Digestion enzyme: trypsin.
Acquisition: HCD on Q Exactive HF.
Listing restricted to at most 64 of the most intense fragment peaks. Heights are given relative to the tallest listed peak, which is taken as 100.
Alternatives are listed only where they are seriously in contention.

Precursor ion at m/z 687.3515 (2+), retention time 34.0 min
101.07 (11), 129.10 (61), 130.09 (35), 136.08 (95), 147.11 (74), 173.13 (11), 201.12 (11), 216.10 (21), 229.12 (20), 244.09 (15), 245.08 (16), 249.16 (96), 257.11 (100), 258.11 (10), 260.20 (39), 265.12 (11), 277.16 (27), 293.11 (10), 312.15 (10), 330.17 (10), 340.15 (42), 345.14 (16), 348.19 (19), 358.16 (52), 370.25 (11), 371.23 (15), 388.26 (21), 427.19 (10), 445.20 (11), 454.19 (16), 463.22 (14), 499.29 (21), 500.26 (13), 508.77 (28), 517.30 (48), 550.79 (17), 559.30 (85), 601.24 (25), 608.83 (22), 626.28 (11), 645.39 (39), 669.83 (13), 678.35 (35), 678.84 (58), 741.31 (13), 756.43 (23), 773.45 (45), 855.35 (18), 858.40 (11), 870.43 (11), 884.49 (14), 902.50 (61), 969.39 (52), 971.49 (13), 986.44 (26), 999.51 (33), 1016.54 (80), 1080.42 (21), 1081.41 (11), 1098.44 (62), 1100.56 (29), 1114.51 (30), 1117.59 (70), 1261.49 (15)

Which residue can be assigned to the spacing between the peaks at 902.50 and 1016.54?
The spacing of 114.04 matches asparagine (N), whose residue mass is 114.04.

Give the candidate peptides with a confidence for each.
[+27.9949]-EVTNEQKEQLK (90%)

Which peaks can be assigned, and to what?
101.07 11 immonium Q
129.10 61 y1-H2O
130.09 35 y1-NH3
136.08 95 unassigned
147.11 74 y1
173.13 11 internal-VT-CO
201.12 11 internal-VT
216.10 21 internal-TN
229.12 20 a2
244.09 15 internal-NE
245.08 16 unassigned
249.16 96 unassigned
257.11 100 b2
258.11 10 unassigned
260.20 39 y2
265.12 11 unassigned
277.16 27 unassigned
293.11 10 unassigned
312.15 10 unassigned
330.17 10 a3
340.15 42 b3-H2O
345.14 16 internal-TNE
348.19 19 unassigned
358.16 52 b3
370.25 11 y3-H2O
371.23 15 y3-NH3
388.26 21 y3
427.19 10 unassigned
445.20 11 unassigned
454.19 16 b4-H2O
463.22 14 unassigned
499.29 21 y4-H2O
500.26 13 y8-NH3++
508.77 28 y8++
517.30 48 y4
550.79 17 y9-NH3++
559.30 85 y9++
601.24 25 b5
608.83 22 y10++
626.28 11 unassigned
645.39 39 y5
669.83 13 unassigned
678.35 35 prec-H2O++
678.84 58 prec-NH3++
741.31 13 unassigned
756.43 23 y6-NH3
773.45 45 y6
855.35 18 unassigned
858.40 11 unassigned
870.43 11 unassigned
884.49 14 y7-H2O
902.50 61 y7
969.39 52 unassigned
971.49 13 unassigned
986.44 26 b8
999.51 33 y8-NH3
1016.54 80 y8
1080.42 21 unassigned
1081.41 11 unassigned
1098.44 62 unassigned
1100.56 29 y9-NH3
1114.51 30 b9
1117.59 70 y9
1261.49 15 unassigned

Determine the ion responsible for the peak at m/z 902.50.
Peak at m/z 902.50, assigned y7: the last 7 residues (EQKEQLK), charge 1+.

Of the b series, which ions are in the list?
b2, b3, b5, b8 and b9.

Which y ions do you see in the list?
y1, y2, y3, y4, y5, y6, y7, y8, y9 and y10.

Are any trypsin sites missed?
1 missed, following K7.